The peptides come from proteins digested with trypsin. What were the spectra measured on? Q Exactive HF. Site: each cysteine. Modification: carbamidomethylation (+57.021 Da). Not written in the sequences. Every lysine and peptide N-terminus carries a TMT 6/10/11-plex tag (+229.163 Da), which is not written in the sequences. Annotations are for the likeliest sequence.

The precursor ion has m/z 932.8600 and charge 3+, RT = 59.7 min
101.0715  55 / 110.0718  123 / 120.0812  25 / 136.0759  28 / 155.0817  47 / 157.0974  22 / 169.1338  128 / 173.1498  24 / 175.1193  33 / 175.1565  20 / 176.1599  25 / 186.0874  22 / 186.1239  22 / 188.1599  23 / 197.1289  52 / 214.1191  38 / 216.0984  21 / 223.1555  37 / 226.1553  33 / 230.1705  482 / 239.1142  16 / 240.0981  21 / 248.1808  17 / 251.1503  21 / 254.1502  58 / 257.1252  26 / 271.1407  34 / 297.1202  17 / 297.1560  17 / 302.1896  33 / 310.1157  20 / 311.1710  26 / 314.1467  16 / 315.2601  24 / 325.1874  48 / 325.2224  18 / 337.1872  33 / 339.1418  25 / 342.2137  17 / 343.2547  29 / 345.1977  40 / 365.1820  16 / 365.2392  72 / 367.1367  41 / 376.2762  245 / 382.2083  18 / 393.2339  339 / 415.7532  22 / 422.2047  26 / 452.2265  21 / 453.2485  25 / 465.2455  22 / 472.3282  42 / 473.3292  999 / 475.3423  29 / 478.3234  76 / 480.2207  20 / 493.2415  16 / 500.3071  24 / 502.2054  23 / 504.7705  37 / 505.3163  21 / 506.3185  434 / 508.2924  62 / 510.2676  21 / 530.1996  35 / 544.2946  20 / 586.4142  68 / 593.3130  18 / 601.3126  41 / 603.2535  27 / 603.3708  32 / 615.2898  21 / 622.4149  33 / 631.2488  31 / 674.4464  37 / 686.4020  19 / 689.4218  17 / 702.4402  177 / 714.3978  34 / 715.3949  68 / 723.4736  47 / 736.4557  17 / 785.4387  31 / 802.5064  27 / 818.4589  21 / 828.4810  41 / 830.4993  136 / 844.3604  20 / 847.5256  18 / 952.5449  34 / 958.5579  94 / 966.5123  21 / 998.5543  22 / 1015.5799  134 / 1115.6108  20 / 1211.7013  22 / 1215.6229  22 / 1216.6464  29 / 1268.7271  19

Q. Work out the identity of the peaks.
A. [(376.2762, "y1"), (473.3292, "y2"), (586.4142, "y3"), (723.4736, "y4"), (952.5449, "y7"), (1115.6108, "y8"), (1216.6464, "y9"), (393.2339, "b1"), (506.3185, "b2"), (603.3708, "b3"), (702.4402, "b4"), (830.4993, "b5"), (958.5579, "b6"), (1015.5799, "b7"), (1211.7013, "b9"), (1268.7271, "b10"), (998.5543, "b7-NH3"), (365.2392, "a1"), (478.3234, "a2"), (674.4464, "a4"), (802.5064, "a5"), (155.0817, "int(GP)"), (157.0974, "int(VG)"), (169.1338, "int(PV-CO)"), (186.0874, "int(QG)"), (186.1239, "int(VN-CO)"), (197.1289, "int(PV)"), (214.1191, "int(VN)"), (223.1555, "int(HI-CO)"), (251.1503, "int(HI)"), (254.1502, "int(GPV)"), (257.1252, "int(QQ)"), (271.1407, "int(GVN)"), (310.1157, "int(GDH)"), (311.1710, "int(GPVG)"), (314.1467, "int(QQG)"), (325.1874, "int(PVQ)"), (367.1367, "int(GGDH)"), (382.2083, "int(QGPV)"), (453.2485, "int(PVQQ)"), (510.2676, "int(PVQQG)"), (101.0715, "Q immonium"), (110.0718, "H immonium"), (136.0759, "Y immonium"), (230.1705, "tag ion")]

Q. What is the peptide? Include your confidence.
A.
1. YIPVQQGPVGVNVTYGGDHIPK, probability 99%

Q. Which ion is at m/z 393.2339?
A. The ion b1 accounts for m/z 393.2339: the first residue (Y), charge 1+.

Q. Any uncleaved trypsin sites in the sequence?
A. Missed cleavages: none.

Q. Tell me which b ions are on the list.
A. b1, b2, b3, b4, b5, b6, b7, b9 and b10.